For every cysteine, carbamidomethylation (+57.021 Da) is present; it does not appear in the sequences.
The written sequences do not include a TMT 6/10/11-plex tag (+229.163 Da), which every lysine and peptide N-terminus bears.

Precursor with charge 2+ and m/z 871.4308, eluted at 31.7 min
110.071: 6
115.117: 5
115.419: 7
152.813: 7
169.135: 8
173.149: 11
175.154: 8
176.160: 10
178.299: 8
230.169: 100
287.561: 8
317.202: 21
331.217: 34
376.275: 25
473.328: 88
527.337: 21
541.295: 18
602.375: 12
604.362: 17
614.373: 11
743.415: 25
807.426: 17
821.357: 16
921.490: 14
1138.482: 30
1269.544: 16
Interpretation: STCNETSEMPK
Assignment confidence: firm
Next best: none found
PTMs: only the fixed ones | Theoretical neutral mass: 1740.8428 Da | Error: +2.4 ppm | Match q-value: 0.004 | Neutral mass: 1740.847 Da
Identified fragments:
mz,ion
230.169,whole tag
473.328,y2
1138.482,b8
376.275,y1
317.202,b1
604.362,y3
821.357,b5
1269.544,b9
921.490,y6

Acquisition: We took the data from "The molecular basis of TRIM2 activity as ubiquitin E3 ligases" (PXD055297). Organisms in this study: Homo sapiens and Mus musculus. Sample details: method: TMT isobaric labelling, high pH reversed-phase fractionation, nanoLC-MS/MS DDA; fraction: fraction 7. The peptides come from proteins digested with trypsin. Fragmentation mode: HCD.